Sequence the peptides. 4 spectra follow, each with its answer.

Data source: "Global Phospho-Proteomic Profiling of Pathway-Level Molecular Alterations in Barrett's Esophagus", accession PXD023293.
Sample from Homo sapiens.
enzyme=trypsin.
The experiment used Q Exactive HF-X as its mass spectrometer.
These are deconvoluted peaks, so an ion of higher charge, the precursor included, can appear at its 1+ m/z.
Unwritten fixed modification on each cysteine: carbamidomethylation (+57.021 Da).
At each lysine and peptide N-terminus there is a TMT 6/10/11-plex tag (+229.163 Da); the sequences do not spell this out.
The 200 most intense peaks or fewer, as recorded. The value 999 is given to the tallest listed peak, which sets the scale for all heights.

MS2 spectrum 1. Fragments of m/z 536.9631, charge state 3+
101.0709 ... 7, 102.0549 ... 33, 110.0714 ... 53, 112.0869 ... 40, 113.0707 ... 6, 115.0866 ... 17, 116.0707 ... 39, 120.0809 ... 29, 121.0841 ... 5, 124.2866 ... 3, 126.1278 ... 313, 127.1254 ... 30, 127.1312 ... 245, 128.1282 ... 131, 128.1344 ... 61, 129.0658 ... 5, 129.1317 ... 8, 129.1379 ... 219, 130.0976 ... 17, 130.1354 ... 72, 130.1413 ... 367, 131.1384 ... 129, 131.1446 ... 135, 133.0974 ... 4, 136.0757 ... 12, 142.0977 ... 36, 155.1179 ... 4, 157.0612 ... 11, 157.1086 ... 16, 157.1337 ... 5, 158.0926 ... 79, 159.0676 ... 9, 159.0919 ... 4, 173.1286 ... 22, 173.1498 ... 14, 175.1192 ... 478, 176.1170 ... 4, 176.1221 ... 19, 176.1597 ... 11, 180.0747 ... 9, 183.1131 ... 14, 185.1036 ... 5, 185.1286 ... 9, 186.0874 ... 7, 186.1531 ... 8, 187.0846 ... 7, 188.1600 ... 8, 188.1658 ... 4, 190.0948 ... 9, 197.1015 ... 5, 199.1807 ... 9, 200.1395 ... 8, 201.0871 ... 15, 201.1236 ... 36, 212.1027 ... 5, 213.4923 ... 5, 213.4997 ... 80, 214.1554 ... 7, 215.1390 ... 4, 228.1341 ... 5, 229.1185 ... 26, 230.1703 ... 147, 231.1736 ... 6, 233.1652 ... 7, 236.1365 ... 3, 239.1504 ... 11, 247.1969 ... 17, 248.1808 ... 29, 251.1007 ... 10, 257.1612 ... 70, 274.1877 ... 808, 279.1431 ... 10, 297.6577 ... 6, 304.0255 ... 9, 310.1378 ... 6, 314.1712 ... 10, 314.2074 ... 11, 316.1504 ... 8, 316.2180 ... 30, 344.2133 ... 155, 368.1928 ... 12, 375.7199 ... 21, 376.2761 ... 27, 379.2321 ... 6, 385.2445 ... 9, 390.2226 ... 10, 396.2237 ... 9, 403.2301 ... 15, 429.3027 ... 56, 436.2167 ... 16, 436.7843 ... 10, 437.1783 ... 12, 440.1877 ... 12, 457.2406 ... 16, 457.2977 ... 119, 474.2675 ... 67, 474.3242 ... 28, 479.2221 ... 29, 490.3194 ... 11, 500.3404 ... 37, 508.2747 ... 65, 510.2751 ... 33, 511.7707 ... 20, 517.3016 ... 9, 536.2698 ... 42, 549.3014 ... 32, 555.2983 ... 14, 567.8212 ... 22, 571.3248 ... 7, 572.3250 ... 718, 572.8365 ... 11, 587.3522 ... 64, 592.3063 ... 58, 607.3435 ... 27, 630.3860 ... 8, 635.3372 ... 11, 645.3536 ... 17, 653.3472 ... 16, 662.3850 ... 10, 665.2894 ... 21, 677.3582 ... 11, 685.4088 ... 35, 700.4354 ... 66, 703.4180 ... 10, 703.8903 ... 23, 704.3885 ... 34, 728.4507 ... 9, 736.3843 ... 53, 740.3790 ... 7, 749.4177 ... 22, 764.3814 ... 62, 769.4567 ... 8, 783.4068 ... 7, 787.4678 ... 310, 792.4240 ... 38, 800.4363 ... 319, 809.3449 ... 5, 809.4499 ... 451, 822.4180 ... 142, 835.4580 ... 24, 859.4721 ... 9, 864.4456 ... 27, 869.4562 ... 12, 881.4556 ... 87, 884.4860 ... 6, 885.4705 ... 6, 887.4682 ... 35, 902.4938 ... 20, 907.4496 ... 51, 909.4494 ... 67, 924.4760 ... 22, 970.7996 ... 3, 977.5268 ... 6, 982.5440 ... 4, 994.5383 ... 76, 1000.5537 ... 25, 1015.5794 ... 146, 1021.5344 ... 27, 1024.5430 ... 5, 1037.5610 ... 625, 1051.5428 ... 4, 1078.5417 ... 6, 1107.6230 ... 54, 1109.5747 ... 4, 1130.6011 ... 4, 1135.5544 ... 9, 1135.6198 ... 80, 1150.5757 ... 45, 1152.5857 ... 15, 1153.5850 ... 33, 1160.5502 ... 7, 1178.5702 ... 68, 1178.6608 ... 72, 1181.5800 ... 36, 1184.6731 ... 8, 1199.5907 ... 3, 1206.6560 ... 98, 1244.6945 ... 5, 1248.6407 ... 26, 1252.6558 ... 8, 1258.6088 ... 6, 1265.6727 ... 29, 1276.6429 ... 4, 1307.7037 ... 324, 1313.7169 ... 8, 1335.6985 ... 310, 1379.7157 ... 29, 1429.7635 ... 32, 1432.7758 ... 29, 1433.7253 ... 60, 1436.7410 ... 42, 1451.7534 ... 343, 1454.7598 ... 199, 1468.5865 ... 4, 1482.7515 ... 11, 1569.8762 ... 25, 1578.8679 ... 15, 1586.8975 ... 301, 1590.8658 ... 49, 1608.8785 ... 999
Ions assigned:
102.0549 → E immonium
112.0869 → R-NH3 immonium
126.1278 → reporter ion
127.1254 → reporter ion
127.1312 → reporter ion
128.1282 → reporter ion
128.1344 → reporter ion
129.1317 → reporter ion
129.1379 → reporter ion
130.1354 → reporter ion
130.1413 → reporter ion
131.1384 → reporter ion
131.1446 → reporter ion
157.1086 → y1-H2O
157.1337 → int IA-CO
158.0926 → y1-NH3
173.1286 → int SI-CO
175.1192 → y1
176.1221 → y1 isotope
183.1131 → int SI-H2O
185.1286 → int IA
201.0871 → int AE
201.1236 → int SI
229.1185 → int LD
230.1703 → tag ion
231.1736 → tag ion isotope
251.1007 → int LD[+21.9819]
257.1612 → y2-NH3
274.1877 → y2
314.1712 → int IAE
314.2074 → int SII
316.2180 → a1
344.2133 → b1
385.2445 → int SIIA
403.2301 → y3
429.3027 → a2
457.2406 → y4-NH3
457.2977 → b2
474.2675 → y4
510.2751 → y9-H2O++
555.2983 → b3-NH3
572.3250 → b3
587.3522 → y5
685.4088 → b4
700.4354 → y6
769.4567 → y7-H2O
787.4678 → y7
822.4180 → b5
881.4556 → a6
907.4496 → y8-NH3
909.4494 → b6
924.4760 → y8
1037.5610 → y9
1107.6230 → a8
1135.5544 → y10-NH3
1135.6198 → b8
1152.5857 → y10
1178.6608 → a9
1206.6560 → b9
1248.6407 → y11-NH3
1265.6727 → y11
1307.7037 → a10
1335.6985 → b10
1608.8785 → parent
Peptide candidates:
* NLDLDSIIAEVR + a sodium ion in place of a proton (+21.982 Da) (site open) - high, 90%

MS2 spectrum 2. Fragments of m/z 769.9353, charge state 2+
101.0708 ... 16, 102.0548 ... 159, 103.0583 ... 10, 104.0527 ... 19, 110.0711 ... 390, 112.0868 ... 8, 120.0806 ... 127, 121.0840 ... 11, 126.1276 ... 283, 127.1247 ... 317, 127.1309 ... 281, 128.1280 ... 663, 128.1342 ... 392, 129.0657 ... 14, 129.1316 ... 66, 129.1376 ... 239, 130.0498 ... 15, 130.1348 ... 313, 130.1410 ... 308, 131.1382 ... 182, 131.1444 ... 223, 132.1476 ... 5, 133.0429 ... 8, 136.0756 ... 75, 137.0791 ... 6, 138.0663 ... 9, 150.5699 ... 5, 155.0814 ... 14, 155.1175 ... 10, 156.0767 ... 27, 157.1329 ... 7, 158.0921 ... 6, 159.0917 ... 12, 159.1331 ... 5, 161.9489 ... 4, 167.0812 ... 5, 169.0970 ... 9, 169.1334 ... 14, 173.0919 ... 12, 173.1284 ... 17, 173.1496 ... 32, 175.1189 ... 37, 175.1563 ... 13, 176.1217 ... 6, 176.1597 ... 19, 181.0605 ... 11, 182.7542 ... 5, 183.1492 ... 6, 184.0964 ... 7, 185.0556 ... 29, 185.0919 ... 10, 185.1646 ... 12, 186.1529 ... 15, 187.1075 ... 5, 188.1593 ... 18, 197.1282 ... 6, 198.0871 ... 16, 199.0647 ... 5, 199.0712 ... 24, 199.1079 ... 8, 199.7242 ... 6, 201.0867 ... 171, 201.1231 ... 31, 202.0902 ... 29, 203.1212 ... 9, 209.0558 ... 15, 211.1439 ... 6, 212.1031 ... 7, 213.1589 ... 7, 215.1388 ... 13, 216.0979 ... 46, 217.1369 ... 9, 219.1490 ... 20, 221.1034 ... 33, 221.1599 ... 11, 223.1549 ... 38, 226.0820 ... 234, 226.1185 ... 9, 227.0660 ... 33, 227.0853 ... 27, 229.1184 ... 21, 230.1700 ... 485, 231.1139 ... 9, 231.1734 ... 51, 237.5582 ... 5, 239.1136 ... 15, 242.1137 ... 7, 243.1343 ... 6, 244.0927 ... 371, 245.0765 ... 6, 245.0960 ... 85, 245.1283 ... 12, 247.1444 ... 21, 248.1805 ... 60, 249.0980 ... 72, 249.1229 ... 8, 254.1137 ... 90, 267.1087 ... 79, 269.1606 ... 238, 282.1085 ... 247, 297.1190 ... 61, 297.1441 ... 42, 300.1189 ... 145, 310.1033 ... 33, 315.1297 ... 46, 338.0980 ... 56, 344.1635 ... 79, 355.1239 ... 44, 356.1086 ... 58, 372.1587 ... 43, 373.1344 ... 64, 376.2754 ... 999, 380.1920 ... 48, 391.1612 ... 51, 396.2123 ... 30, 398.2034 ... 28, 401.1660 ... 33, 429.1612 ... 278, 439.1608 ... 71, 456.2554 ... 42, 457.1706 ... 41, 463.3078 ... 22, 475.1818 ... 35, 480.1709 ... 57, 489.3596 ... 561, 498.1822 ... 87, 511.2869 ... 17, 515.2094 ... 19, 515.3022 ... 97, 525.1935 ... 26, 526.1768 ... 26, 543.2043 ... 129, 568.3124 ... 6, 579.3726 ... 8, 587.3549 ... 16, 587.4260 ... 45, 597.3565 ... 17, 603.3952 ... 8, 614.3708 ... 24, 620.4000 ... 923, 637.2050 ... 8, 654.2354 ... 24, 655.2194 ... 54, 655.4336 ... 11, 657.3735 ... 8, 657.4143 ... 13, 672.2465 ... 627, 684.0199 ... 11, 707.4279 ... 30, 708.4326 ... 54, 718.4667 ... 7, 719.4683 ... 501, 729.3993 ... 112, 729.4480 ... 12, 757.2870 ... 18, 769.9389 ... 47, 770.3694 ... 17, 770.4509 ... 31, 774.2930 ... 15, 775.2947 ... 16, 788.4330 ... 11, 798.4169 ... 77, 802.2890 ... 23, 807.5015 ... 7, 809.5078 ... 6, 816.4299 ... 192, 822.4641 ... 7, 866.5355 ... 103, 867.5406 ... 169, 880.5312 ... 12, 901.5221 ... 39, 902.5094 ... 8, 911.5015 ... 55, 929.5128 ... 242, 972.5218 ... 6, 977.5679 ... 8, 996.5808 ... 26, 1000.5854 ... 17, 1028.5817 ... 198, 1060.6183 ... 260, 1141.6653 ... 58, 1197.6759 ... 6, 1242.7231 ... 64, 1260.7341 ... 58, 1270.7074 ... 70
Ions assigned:
102.0548 → E immonium
103.0583 → E immonium isotope
110.0711 → H immonium
126.1276 → reporter ion
127.1247 → reporter ion
127.1309 → reporter ion
128.1280 → reporter ion
128.1342 → reporter ion
129.1316 → reporter ion
129.1376 → reporter ion
130.1348 → reporter ion
130.1410 → reporter ion
131.1382 → reporter ion
131.1444 → reporter ion
132.1476 → reporter ion isotope
230.1700 → tag ion
231.1734 → tag ion isotope
269.1606 → y2
380.1920 → y3-H2O
398.2034 → y3
511.2869 → y4
515.3022 → b3
614.3708 → b4
729.3993 → b5
769.9389 → parent++
788.4330 → a6
798.4169 → b6-H2O
816.4299 → b6
901.5221 → a7
911.5015 → b7-H2O
929.5128 → b7
1000.5854 → a8
1028.5817 → b8
1141.6653 → b9
1270.7074 → b10
Peptide candidates:
* GLDVDSLVIEHI - very high, 99%
Backbone bonds with an ion: 8 of 11
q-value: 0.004
Source protein: Large ribosomal subunit protein uL22 (RPL17, P18621)
Termini: one end was not made by the enzyme

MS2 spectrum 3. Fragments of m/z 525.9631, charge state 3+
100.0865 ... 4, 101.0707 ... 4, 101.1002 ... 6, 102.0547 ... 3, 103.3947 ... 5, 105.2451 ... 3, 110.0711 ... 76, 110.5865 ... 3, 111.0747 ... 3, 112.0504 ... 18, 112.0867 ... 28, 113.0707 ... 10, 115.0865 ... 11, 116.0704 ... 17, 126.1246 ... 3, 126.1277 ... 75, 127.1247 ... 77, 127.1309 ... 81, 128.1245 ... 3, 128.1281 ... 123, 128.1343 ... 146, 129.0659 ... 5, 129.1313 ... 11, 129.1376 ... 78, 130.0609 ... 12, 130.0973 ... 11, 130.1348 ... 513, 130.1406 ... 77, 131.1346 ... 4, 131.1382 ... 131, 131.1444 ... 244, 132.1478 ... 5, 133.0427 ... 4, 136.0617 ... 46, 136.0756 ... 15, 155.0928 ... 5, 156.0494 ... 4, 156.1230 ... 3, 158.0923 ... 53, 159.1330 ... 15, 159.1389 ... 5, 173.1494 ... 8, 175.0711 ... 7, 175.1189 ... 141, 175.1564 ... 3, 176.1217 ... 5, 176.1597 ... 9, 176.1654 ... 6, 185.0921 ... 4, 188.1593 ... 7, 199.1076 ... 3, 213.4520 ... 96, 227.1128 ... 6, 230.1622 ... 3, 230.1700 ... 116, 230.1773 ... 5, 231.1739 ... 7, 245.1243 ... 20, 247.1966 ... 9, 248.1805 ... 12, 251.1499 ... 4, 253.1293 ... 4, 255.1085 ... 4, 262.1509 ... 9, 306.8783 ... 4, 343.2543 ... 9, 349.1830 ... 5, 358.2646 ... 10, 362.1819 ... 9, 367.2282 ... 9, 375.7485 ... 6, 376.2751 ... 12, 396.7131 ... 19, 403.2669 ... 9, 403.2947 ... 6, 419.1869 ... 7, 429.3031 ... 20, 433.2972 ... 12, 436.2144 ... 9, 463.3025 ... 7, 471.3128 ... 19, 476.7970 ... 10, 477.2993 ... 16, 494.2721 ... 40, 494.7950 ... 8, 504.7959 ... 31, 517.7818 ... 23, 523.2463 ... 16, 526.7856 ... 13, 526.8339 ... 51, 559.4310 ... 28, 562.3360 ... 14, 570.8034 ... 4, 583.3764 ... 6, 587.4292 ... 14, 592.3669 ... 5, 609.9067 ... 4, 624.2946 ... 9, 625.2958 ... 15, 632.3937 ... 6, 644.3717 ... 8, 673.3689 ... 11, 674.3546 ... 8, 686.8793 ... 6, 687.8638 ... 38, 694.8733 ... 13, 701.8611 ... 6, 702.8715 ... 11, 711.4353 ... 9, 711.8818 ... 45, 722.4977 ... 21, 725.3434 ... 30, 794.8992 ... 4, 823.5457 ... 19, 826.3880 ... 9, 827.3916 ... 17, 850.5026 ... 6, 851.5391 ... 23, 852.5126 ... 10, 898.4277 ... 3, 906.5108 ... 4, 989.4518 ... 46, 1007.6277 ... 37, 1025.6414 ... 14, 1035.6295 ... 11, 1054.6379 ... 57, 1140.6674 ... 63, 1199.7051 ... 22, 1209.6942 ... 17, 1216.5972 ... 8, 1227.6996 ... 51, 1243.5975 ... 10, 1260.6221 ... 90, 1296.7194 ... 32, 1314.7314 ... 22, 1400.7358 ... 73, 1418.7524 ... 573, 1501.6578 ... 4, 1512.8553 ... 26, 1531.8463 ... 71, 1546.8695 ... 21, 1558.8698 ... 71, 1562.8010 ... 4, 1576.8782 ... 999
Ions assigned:
112.0867 → R-NH3 immonium
126.1246 → reporter ion
126.1277 → reporter ion
127.1247 → reporter ion
127.1309 → reporter ion
128.1245 → reporter ion
128.1281 → reporter ion
128.1343 → reporter ion
129.1313 → reporter ion
129.1376 → reporter ion
130.1348 → reporter ion
130.1406 → reporter ion
131.1346 → reporter ion
131.1382 → reporter ion
131.1444 → reporter ion
132.1478 → reporter ion isotope
136.0756 → Y immonium
158.0923 → y1-NH3
175.1189 → y1
176.1217 → y1 isotope
230.1700 → tag ion
231.1739 → tag ion isotope
245.1243 → y2-NH3
262.1509 → y2
349.1830 → y3
375.7485 → b2++
419.1869 → y4-NH3
436.2144 → y4
476.7970 → b4++
523.2463 → y5
559.4310 → a1
587.4292 → b1
624.2946 → y6
722.4977 → a2
725.3434 → y7
823.5457 → a3
826.3880 → y8
851.5391 → b3
989.4518 → y9
1035.6295 → b5-H2O
1140.6674 → b6
1199.7051 → a7
1209.6942 → b7-H2O
1227.6996 → b7
1296.7194 → b8-H2O
1314.7314 → b8
Peptide candidates:
* KYTTTSSSSR - very high, 99%
Backbone bonds with an ion: 9 of 9
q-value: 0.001
Termini: one end was not made by the enzyme

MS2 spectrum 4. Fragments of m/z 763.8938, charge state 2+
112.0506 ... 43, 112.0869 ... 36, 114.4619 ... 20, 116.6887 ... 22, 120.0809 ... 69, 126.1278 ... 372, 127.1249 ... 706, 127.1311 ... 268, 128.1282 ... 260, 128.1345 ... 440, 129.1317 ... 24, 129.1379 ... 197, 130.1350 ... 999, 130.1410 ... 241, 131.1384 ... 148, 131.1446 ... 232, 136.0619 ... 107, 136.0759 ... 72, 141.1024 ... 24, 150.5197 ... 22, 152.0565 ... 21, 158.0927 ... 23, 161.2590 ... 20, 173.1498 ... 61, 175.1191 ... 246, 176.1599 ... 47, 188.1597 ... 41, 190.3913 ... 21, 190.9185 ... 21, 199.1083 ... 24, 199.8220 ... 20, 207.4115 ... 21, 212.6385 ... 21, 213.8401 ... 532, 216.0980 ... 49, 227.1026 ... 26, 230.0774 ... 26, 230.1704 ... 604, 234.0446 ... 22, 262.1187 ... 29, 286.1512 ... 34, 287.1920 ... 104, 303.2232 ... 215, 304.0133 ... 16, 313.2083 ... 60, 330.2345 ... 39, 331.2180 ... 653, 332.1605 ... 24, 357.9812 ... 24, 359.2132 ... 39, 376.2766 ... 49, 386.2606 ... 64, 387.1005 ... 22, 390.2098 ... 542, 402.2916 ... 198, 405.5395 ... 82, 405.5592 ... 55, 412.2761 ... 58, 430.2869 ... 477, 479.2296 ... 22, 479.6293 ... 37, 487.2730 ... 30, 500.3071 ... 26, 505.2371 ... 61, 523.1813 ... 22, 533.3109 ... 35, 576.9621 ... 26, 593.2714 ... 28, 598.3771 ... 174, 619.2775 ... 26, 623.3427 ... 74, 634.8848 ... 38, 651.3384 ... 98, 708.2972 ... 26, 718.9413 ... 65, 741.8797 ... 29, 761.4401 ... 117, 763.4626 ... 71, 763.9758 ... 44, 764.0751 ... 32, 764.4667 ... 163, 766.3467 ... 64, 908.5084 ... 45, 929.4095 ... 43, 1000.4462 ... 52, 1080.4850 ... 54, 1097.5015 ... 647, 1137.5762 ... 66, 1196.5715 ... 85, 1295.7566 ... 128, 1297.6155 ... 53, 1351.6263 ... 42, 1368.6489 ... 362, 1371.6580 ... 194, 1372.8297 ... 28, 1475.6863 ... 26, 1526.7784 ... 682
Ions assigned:
112.0869 → R-NH3 immonium
120.0809 → F immonium
126.1278 → reporter ion
127.1249 → reporter ion
127.1311 → reporter ion
128.1282 → reporter ion
128.1345 → reporter ion
129.1317 → reporter ion
129.1379 → reporter ion
130.1350 → reporter ion
130.1410 → reporter ion
131.1384 → reporter ion
131.1446 → reporter ion
136.0759 → Y immonium
158.0927 → y1-NH3
175.1191 → y1
216.0980 → int SQ
230.0774 → int ND
230.1704 → tag ion
262.1187 → int FN
286.1512 → y2-NH3
303.2232 → a1
331.2180 → b1
332.1605 → int PAY
390.2098 → y3
402.2916 → a2
412.2761 → b2-H2O
430.2869 → b2
479.2296 → int PAYF
505.2371 → y4
593.2714 → int PAYFN
598.3771 → b4
619.2775 → y5
708.2972 → int PAYFND
761.4401 → b5
766.3467 → y6
908.5084 → b6
929.4095 → y7
1000.4462 → y8
1080.4850 → y9-NH3
1097.5015 → y9
1137.5762 → b8
1196.5715 → y10
1526.7784 → parent
Peptide candidates:
* TVPAYFNDSQR - very high, 99%
Backbone bonds with an ion: 9 of 10
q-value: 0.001
Termini: one end was not made by the enzyme